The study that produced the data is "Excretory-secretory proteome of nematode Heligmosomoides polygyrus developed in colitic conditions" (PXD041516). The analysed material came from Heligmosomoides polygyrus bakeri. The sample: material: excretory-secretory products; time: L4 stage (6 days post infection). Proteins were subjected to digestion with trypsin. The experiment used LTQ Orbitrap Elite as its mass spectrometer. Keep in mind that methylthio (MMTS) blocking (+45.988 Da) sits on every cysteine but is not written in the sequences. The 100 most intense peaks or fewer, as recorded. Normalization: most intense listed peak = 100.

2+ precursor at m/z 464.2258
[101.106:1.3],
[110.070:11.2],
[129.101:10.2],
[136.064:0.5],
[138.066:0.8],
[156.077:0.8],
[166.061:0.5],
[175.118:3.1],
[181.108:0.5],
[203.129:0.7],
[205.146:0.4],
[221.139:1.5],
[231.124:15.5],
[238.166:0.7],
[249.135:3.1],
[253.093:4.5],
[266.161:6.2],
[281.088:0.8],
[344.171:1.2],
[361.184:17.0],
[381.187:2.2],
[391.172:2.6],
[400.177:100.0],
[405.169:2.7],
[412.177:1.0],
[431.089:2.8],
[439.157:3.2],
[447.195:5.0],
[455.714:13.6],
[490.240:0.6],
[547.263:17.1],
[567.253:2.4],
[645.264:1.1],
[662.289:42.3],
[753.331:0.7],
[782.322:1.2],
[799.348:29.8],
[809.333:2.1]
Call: KHDGEWR, 99%
Mods: none
Formula: C40H58N14O12
Precursor error: +1.3 ppm
Cleavages seen: 6 of 6
Protein's organism: Heligmosomoides polygyrus
Precursor neutral mass: 926.437 Da
Order taken from the database: none
Peaks accounted for: 101.106 a1, 110.070 immonium H, 175.118 y1, 238.166 a2, 249.135 b2-NH3, 253.093 int. HD, 266.161 b2, 344.171 y2-NH3, 381.187 b3, 391.172 y6-H2O(2+), 400.177 y6(2+), 439.157 int. HDGE, 455.714 precursor-NH3(2+), 490.240 y3, 547.263 y4, 567.253 b5, 645.264 y5-NH3, 662.289 y5, 753.331 b6, 782.322 y6-NH3, 799.348 y6